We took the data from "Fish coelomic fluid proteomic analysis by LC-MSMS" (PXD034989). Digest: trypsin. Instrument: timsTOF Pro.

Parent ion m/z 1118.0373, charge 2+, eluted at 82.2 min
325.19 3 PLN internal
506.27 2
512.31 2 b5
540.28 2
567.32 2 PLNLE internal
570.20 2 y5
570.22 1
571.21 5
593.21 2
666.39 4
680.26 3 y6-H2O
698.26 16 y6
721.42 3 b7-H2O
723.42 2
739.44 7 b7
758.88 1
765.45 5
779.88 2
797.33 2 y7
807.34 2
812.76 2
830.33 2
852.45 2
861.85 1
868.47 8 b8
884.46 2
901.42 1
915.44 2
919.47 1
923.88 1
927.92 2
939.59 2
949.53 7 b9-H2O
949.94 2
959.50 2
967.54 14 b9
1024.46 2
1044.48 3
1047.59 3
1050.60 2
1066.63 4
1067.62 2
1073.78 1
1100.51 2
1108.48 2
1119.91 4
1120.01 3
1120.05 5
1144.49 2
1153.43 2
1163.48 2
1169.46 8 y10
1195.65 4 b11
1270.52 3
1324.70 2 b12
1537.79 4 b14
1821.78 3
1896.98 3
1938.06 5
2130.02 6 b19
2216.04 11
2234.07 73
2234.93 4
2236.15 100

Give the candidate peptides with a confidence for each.
1) TVTPLNLEVVEENVQTM(ox)DTS, probability 99%

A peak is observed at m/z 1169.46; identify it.
m/z 1169.46 represents y10, namely the last 10 residues (EENVQTMDTS), charge 1+.

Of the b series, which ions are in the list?
b5, b7, b8, b9, b11, b12, b14 and b19.